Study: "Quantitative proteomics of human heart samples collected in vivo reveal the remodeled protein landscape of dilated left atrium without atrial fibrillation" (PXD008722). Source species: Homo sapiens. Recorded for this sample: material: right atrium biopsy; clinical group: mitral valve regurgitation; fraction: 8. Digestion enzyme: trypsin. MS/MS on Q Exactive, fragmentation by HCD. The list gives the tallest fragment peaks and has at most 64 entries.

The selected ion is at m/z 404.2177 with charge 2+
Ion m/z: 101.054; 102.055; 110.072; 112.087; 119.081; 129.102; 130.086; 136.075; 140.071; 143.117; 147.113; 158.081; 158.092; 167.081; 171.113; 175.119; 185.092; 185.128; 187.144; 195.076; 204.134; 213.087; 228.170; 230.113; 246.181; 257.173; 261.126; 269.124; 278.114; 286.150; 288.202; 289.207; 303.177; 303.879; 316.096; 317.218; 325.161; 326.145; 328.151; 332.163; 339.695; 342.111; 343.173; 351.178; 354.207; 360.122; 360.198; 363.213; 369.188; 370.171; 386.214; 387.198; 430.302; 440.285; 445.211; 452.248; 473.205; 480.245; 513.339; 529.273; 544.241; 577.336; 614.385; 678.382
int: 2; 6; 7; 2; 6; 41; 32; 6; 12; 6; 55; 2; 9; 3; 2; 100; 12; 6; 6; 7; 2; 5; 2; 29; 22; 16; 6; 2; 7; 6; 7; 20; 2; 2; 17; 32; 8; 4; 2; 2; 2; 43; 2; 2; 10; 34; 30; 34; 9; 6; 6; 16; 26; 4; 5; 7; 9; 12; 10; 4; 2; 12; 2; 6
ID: ETM(+15.99)LAVK
Conf.: 99%
Modified residues: oxidation on M3 | Monoisotopic mass: 806.4208 Da | Bond coverage: 6 of 6 | Observed mass: 806.421 Da
Fragment annotation:
  102.06 a1+
  129.10 y1-H2O+
  130.09 y1-NH3+
  147.11 y1+
  213.09 b2-H2O+
  228.17 y2-H2O+
  246.18 y2+
  317.22 y3+
  332.16 M(+15.99)LA internal
  339.70 y6++
  360.12 b3-H2O+
  430.30 y4+
  473.21 b4-H2O+
  513.34 y5-CH4SO+
  544.24 b5-H2O+
  577.34 y5+
  614.39 y6-CH4SO+
  678.38 y6+